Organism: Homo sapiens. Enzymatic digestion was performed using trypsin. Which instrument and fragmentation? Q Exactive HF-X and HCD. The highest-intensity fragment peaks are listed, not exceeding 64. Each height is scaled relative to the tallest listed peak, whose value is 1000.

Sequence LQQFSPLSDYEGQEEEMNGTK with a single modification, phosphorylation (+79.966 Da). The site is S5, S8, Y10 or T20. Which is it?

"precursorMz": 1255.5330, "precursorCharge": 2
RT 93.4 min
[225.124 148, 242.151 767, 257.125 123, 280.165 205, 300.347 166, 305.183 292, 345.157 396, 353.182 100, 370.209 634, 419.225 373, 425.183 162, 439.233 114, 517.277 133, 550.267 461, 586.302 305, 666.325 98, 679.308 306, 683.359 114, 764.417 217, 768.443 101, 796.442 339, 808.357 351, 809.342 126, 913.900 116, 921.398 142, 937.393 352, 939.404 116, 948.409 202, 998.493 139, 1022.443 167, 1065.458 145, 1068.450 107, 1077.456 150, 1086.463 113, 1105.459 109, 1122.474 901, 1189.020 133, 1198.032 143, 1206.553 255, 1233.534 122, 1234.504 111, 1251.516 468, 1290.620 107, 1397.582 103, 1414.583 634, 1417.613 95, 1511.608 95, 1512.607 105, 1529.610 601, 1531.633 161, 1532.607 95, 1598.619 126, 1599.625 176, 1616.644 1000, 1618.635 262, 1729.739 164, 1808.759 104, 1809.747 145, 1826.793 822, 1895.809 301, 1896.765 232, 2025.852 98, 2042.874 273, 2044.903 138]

The modification sits at S5, so the peptide is LQQFS(ph)PLSDYEGQEEEMNGTK. On the basis of y14 at 1616.644, y15 at 1729.739 and y16 at 1826.793, the site that fits is S5, not S8. Agreement with y12 at 1414.583, y14 at 1616.644 and y16 at 1826.793 is found for S5 but not for Y10. ion(s): y10 at 1122.474, y14 at 1616.644 and y16 at 1826.793 | fits: S5 | does not fit: T20.

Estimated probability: 0.99
Annotation:
225.124  b2-NH3
242.151  b2
257.125  int. QQ
305.183  y3
353.182  b3-NH3
370.209  b3
419.225  y4
517.277  b4
550.267  y5
586.302  b5-H3PO4
679.308  y6
683.359  b6-H3PO4
796.442  b7-H3PO4
808.357  y7
913.900  y16^2+
937.393  y8
948.409  y17-H3PO4^2+
998.493  b9-H3PO4
1065.458  y9
1105.459  y10-NH3
1122.474  y10
1206.553  p-H3PO4^2+
1234.504  y11-NH3
1251.516  y11
1290.620  b11-H3PO4
1414.583  y12
1511.608  y13-H2O
1512.607  y13-NH3
1529.610  y13
1598.619  y14-H2O
1599.625  y14-NH3
1616.644  y14
1729.739  y15
1808.759  y16-H2O
1809.747  y16-NH3
1826.793  y16
1895.809  y17-H3PO4
2042.874  y18-H3PO4